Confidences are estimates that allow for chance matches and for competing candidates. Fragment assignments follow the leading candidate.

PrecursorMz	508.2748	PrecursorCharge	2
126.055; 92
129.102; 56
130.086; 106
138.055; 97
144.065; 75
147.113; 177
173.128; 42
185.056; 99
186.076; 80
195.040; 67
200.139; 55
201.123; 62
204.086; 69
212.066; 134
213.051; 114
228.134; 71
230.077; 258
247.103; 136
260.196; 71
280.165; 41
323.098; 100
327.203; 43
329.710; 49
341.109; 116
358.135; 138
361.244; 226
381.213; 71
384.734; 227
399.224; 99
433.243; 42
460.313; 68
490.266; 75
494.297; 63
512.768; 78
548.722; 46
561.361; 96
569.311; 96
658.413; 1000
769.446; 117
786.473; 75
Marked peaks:
147.113,y1
260.196,y2
361.244,y3
460.313,y4
561.361,y5
658.413,y6
329.710,y6^2
786.473,y7
230.077,b2
358.135,b3
129.102,y1-H2O
130.086,y1-NH3
769.446,y7-NH3
384.734,y7-H2O^2
212.066,b2-H2O
213.051,b2-NH3
341.109,b3-NH3
173.128,int. TV-CO
201.123,int. TV
399.224,int. PTVT
Proposed sequence: DNQPTVTIK - 0.99
Modified residues: none
Molecular formula: C43H74N12O16
Calculated monoisotopic mass: 1014.5346 Da
Precursor error: +0.5 ppm
Bonds covered: 7 of 8
Taxon: Homo sapiens
Specificity: one end was not made by the enzyme
Order not fixed by the main ion series: D1-N2

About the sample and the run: In terms of species, the sample is from Homo sapiens. The sample: material: serum; depletion: top 12 abundant proteins depleted; extract: Jacalin lectin enrichment (T/Tn glycopeptides), high-pH fractionated. Proteins were subjected to digestion with trypsin. Acquisition details: instrument Orbitrap Fusion, fragmentation HCD.